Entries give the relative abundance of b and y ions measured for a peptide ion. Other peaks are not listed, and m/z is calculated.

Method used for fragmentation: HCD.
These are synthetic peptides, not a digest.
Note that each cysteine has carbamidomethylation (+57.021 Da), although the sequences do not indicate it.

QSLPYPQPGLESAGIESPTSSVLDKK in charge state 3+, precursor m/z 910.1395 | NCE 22
* 147.113|1 <y1>
* 216.098|16 <b2>
* 275.208|3 <y2>
* 329.182|38 <b3>
* 390.235|1 <y3>
* 426.235|1 <b4>
* 487.779|1 <y9++>
* 531.295|3 <y10++>
* 589.298|6 <b5>
* 595.817|1 <y11++>
* 652.359|1 <y12++>
* 680.870|1 <y13++>
* 716.388|1 <y14++>
* 759.904|1 <y15++>
* 814.409|3 <b7>
* 824.425|1 <y16++>
* 958.005|21 <y19++>
* 974.552|3 <y9>
* 1022.034|1 <y20++>
* 1061.584|3 <y10>
* 1070.560|69 <y21++>
* 1081.568|1 <b10>
* 1152.092|5 <y22++>
* 1190.626|3 <y11>
* 1200.618|100 <y23++>
* 1257.160|5 <y24++>
* 1300.676|1 <y25++>
* 1360.732|1 <y13>
* 1518.801|1 <y15>

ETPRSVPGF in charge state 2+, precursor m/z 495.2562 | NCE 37
* 166.086|47 <y1>
* 223.108|14 <y2>
* 231.098|7 <b2>
* 320.160|100 <y3>
* 335.680|1 <b6++>
* 380.211|1 <y7++>
* 384.206|1 <b7++>
* 419.229|1 <y4>
* 484.251|11 <b4>
* 506.261|1 <y5>
* 571.283|38 <b5>
* 662.362|2 <y6>
* 670.352|42 <b6>
* 759.415|71 <y7>
* 824.426|16 <b8>
* 860.462|1 <y8>

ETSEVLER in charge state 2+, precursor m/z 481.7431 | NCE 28
* 175.119|18 <y1>
* 231.098|12 <b2>
* 258.661|1 <y4++>
* 304.162|33 <y2>
* 318.130|1 <b3>
* 323.182|1 <y5++>
* 366.698|5 <y6++>
* 417.246|100 <y3>
* 447.172|1 <b4>
* 516.314|79 <y4>
* 546.241|1 <b5>
* 645.357|26 <y5>
* 732.389|69 <y6>
* 833.436|6 <y7>